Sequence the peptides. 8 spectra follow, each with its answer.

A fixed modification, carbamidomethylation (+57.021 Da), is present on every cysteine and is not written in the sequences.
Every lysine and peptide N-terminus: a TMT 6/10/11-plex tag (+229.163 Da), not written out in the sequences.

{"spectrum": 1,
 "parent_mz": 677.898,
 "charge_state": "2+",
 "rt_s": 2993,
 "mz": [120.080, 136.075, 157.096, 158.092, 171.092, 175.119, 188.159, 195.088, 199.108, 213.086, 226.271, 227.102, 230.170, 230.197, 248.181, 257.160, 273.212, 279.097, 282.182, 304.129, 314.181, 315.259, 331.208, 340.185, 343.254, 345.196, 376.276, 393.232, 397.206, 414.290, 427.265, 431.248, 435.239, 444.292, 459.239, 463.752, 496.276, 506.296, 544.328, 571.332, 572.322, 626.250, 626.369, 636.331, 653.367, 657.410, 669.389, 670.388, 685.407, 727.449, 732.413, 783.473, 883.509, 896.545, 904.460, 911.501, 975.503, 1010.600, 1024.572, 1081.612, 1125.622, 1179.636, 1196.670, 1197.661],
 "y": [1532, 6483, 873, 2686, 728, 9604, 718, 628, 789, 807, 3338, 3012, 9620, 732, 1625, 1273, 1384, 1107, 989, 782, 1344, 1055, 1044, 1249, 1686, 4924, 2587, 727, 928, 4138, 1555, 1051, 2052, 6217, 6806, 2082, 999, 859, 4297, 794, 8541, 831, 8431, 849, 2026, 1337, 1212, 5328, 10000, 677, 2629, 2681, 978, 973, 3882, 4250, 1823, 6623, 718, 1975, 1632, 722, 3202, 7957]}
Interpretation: DNILPELGVR
Match probability: 0.99
Elemental formula: C57[13C]4H104N15[15N]O18 | Theoretical neutral mass: 1353.7819 Da | Share of listed intensity explained: 59% | Taxon: Homo sapiens | Stretches of unproven order: P5-E6
Peak annotations:
157.096 → int(GV)
158.092 → y1-NH3
175.119 → y1
199.108 → int(PE-CO)
227.102 → int(PE)
230.170 → tag ion
257.160 → y2-NH3
314.181 → y3-NH3
331.208 → y3
340.185 → int(LPE)
345.196 → b1
397.206 → int(PELG)
427.265 → y4-NH3
431.248 → a2
444.292 → y4
459.239 → b2
496.276 → int(PELGV)
544.328 → a3
572.322 → b3
653.367 → y6-NH3
657.410 → a4
669.389 → precursor-NH3++
670.388 → y6
685.407 → b4
783.473 → y7
883.509 → a6
911.501 → b6
1010.600 → y9
1081.612 → b8

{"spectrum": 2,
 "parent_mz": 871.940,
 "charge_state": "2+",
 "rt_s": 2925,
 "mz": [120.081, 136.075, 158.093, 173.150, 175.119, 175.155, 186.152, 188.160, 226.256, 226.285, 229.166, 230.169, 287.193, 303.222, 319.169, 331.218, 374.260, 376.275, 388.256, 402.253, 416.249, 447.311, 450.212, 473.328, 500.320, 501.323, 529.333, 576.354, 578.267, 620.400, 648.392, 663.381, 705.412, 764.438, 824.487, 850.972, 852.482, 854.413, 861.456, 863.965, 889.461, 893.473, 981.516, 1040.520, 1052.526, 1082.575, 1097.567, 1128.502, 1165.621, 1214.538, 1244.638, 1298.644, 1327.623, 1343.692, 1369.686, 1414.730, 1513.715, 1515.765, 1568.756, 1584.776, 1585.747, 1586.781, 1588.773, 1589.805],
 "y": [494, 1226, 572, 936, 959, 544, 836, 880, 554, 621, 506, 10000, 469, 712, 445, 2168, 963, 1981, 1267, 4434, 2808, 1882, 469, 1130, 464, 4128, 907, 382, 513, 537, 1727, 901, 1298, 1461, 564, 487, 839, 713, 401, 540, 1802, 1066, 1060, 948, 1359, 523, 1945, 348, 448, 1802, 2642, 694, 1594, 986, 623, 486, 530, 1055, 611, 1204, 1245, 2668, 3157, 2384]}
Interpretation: WISSGEYIQMSGR
Match probability: 0.99
Elemental formula: C74[13C]4H120N19[15N]O23S | Theoretical neutral mass: 1741.8660 Da | Share of listed intensity explained: 33% | Taxon: Homo sapiens | Stretches of unproven order: S3-E6, S11-G12
Peak annotations:
136.075 → Y immonium
158.093 → y1-NH3
175.119 → y1
230.169 → tag ion
319.169 → y3
388.256 → a1
416.249 → b1
450.212 → y4
529.333 → b2
578.267 → y5
854.413 → y7
889.461 → b6
1052.526 → b7
1165.621 → b8
1214.538 → y11
1327.623 → y12
1568.756 → b12

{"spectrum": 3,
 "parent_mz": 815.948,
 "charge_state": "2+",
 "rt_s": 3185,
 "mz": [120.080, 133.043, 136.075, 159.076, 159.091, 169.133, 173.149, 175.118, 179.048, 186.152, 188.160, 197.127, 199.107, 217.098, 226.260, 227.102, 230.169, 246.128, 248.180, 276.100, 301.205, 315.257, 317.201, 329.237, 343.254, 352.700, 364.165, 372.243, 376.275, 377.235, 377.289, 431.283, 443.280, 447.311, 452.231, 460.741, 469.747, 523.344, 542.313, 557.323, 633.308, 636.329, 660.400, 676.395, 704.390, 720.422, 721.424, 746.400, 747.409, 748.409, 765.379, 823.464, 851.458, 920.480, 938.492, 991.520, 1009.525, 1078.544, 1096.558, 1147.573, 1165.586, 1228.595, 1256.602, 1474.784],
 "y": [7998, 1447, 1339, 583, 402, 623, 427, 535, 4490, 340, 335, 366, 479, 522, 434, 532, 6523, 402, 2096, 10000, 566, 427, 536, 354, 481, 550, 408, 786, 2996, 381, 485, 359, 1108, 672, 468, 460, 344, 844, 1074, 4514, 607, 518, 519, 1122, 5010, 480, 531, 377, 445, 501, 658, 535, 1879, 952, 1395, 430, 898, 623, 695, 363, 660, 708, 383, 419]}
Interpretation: FMQEVYLDK
Match probability: 0.95
Elemental formula: C70[13C]8H121N13[15N]2O20S | Theoretical neutral mass: 1629.8842 Da | Share of listed intensity explained: 26% | Taxon: Homo sapiens | Stretches of unproven order: M2-Q3, V5-D8
Peak annotations:
120.080 → F immonium
136.075 → Y immonium
230.169 → tag ion
376.275 → y1
377.235 → b1
636.329 → b3
765.379 → b4

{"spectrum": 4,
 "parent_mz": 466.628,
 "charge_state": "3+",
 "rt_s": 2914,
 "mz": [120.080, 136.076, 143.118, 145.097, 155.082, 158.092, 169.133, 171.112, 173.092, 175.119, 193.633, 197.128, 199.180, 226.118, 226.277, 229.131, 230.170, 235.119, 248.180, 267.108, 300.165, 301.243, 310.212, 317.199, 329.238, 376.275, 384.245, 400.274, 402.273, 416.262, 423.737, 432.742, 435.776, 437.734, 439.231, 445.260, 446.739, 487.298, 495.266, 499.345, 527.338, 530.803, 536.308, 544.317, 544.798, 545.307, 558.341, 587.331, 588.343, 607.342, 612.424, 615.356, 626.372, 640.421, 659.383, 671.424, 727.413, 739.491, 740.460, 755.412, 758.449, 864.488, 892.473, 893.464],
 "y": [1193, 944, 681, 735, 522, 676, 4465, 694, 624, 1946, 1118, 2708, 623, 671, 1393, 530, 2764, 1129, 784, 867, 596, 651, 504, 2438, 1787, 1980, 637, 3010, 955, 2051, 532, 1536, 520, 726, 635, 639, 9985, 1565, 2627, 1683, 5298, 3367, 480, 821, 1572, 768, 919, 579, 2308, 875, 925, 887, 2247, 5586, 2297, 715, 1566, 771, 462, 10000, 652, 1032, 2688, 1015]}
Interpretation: SPILVATAVAAR
Match probability: 0.99
Elemental formula: C60[13C]4H113N16[15N]O17 | Theoretical neutral mass: 1396.8605 Da | Share of listed intensity explained: 30% | Stretches of unproven order: P2-I3, V9-A11
Peak annotations:
158.092 → y1-NH3
175.119 → y1
229.131 → y2-NH3
230.170 → tag ion
300.165 → y3-NH3
317.199 → b1
416.262 → y4
487.298 → y5
499.345 → a3
527.338 → b3
588.343 → y6
612.424 → a4
640.421 → b4
659.383 → y7
739.491 → b5
758.449 → y8

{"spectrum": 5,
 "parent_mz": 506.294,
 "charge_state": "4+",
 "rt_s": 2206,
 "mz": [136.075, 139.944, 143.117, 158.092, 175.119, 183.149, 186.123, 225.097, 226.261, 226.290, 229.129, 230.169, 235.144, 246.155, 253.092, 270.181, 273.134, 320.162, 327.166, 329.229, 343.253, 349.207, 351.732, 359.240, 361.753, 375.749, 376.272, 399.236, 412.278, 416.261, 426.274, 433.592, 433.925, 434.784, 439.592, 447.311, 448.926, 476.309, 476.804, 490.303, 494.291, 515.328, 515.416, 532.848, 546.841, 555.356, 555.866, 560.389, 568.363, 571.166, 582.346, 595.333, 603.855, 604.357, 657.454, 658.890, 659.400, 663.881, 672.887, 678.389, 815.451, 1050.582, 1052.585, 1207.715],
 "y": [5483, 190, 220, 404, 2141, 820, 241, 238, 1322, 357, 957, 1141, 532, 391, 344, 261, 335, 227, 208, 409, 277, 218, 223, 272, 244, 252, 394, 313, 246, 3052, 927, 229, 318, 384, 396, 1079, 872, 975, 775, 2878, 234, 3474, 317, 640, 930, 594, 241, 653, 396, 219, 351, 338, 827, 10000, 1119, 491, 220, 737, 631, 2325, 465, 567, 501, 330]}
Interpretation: YKTQIDHYVGIAR
Match probability: 0.99
Elemental formula: C87[13C]8H150N22[15N]2O24 | Theoretical neutral mass: 2021.1464 Da | Share of listed intensity explained: 68% | Taxon: Homo sapiens | Stretches of unproven order: Y1-K2
Peak annotations:
136.075 → Y immonium
158.092 → y1-NH3
175.119 → y1
225.097 → int(DH-CO)
229.129 → y2-NH3
230.169 → tag ion
246.155 → y2
253.092 → int(DH)
270.181 → int(VGI)
320.162 → int(YVG)
359.240 → y3
375.749 → b2++
399.236 → y4-NH3
416.261 → y4
426.274 → b3++
448.926 → b7+++
490.303 → b4++
515.328 → y5
546.841 → b5++
604.357 → b6++
663.881 → b7-H2O++
672.887 → b7++
678.389 → y6
815.451 → y7
1207.715 → b6

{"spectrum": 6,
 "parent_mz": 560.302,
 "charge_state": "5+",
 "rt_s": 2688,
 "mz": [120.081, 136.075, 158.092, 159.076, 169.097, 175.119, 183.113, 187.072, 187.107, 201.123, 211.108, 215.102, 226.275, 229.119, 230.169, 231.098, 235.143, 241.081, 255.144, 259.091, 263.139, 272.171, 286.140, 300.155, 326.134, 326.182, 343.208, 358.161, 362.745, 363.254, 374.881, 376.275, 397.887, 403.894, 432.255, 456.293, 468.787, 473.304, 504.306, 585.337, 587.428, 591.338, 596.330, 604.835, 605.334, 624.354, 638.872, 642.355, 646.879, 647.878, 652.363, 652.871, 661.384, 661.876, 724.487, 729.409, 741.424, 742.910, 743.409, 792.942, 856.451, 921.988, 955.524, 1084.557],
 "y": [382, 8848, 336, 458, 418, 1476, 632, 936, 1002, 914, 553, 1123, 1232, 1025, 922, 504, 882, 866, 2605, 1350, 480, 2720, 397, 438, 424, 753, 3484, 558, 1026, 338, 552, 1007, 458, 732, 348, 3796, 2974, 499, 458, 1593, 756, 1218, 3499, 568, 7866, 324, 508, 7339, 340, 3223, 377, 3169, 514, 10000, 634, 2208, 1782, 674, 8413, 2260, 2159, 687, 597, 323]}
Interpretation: KHPDADSLYVEEVDVGEIAPR
Match probability: 0.99
Elemental formula: C118[13C]8H199N29[15N]2O40 | Theoretical neutral mass: 2796.4700 Da | Share of listed intensity explained: 87% | Taxon: Homo sapiens | Stretches of unproven order: P3-D4
Peak annotations:
136.075 → Y immonium
158.092 → y1-NH3
159.076 → int(DA-CO)
169.097 → int(AP)
175.119 → y1
183.113 → int(SL-H2O)
187.072 → int(DA)
187.107 → int(VD-CO)
201.123 → int(SL)
211.108 → int(VE-H2O)
215.102 → int(VD)
229.119 → int(VE)
230.169 → tag ion
231.098 → int(EE-CO)
235.143 → int(YV-CO)
241.081 → int(EE-H2O)
255.144 → y2-NH3
259.091 → int(EE)
263.139 → int(YV)
272.171 → y2
286.140 → int(VGE)
300.155 → int(GEI)
326.182 → y3-NH3
343.208 → y3
358.161 → int(VEE)
362.745 → b2++
374.881 → b6+++
403.894 → b7+++
456.293 → y4
468.787 → b4++
504.306 → b5++
585.337 → y5
587.428 → b1
596.330 → b7-H2O++
605.334 → b7++
642.355 → y6
652.871 → b8-H2O++
661.876 → b8++
724.487 → b2
741.424 → y7
743.409 → b9++
792.942 → b10++
856.451 → y8
921.988 → b12++
955.524 → y9
1084.557 → y10

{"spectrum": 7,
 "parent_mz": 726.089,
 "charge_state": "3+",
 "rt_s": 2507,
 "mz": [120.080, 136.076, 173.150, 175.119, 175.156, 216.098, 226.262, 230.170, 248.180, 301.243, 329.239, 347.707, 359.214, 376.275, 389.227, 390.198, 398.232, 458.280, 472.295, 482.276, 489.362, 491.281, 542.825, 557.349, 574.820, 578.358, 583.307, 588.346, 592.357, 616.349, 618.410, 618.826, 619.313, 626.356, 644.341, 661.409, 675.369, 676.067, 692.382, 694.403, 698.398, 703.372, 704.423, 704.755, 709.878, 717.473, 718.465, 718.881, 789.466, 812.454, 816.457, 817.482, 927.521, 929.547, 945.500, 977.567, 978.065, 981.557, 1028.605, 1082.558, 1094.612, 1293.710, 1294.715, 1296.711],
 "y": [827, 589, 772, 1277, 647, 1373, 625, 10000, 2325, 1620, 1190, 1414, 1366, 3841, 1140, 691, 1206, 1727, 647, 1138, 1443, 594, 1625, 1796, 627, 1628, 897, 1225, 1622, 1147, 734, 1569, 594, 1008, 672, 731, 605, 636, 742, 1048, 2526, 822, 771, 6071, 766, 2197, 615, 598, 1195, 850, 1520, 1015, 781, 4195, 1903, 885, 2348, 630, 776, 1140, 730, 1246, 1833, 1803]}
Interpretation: VEGEM[+15.9949]KVPDVEIK
Match probability: 0.99
Elemental formula: C88[13C]12H169N18[15N]3O29S | Theoretical neutral mass: 2175.2429 Da | Share of listed intensity explained: 39% | Taxon: Homo sapiens | Stretches of unproven order: G3-E4, M5-K6, P8-D9
Peak annotations:
230.170 → tag ion
301.243 → a1
329.239 → b1
376.275 → y1
458.280 → b2
489.362 → y2
574.820 → b6++
616.349 → a4
618.410 → y3
644.341 → b4
704.755 → precursor-CH4SO+++
717.473 → y4
929.547 → y6
1028.605 → y7

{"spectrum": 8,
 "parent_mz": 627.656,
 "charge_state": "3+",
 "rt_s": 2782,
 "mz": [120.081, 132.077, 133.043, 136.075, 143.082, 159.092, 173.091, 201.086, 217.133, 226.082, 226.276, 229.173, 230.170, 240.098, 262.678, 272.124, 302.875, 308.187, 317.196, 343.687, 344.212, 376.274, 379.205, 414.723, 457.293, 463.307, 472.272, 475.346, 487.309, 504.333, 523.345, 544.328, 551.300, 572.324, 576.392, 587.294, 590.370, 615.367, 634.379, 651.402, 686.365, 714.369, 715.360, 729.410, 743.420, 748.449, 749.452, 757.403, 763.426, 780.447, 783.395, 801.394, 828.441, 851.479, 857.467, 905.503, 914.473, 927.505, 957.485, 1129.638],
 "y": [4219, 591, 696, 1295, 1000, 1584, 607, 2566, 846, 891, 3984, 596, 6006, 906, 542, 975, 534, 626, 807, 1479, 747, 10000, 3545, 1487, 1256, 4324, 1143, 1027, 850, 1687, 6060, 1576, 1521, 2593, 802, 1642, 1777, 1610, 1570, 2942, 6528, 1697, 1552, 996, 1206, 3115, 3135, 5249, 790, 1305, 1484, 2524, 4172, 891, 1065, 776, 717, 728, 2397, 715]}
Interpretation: GGQDQFNWEDVK
Match probability: 0.99
Elemental formula: C78[13C]8H127N19[15N]2O26 | Theoretical neutral mass: 1879.9470 Da | Share of listed intensity explained: 25% | Taxon: Homo sapiens | Stretches of unproven order: G1-G2, F6-N7, W8-E9
Peak annotations:
120.081 → F immonium
159.092 → W immonium
230.170 → tag ion
344.212 → b2
376.274 → y1
472.272 → b3
475.346 → y2
587.294 → b4
590.370 → y3
715.360 → b5
905.503 → y5

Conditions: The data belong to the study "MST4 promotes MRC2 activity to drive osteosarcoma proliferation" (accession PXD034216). The sample material stems from Homo sapiens. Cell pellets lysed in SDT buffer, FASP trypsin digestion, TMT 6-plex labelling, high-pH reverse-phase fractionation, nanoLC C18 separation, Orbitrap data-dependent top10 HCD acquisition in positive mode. Sample conditions: strain: SaOS-2; material: osteosarcoma cells; tmt mix: MST4 overexpression and empty vector control, three replicates each. The peptides result from digestion with trypsin. Fragmentation: HCD; instrument: Orbitrap Fusion.